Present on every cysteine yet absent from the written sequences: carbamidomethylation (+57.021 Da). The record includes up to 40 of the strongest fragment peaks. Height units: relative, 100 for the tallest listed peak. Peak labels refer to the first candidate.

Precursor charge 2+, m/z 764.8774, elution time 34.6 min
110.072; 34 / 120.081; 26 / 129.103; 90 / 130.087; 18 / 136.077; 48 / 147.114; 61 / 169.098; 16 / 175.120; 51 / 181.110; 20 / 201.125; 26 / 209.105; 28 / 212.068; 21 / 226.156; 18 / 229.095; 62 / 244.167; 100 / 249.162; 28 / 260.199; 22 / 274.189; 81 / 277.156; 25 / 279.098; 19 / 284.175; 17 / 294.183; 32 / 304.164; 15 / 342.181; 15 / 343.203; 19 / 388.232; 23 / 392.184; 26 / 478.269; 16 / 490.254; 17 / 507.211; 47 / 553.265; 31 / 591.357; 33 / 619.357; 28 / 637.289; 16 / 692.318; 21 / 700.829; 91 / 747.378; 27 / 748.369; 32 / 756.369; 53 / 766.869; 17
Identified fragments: 147.114 is y1 +K | 284.175 is y2 +H | 229.095 is b2 +NN | 342.181 is b3 +I | 129.103 is y1-H2O | 130.087 is y1-NH3 | 212.068 is b2-NH3 | 756.369 is precursor-NH3++ | 110.072 is immonium H | 136.077 is immonium Y
Candidates:
#1 NNINQANYAIEHK (prob. 90%)
Molecular formula: C65H101N21O22 | Calculated monoisotopic mass: 1527.7430 Da | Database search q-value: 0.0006 | Protein match: Conserved oligomeric Golgi complex subunit 4 (COG4, Q59T37) | Location: 140-152

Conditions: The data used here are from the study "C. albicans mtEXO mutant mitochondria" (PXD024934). Source organism: Candida albicans. Sample details: material: isolated mitochondria; extract: FASP trypsin digest. Digestion enzyme: trypsin. The peptide ions were fragmented by HCD; the mass spectrometer was LTQ Orbitrap Elite.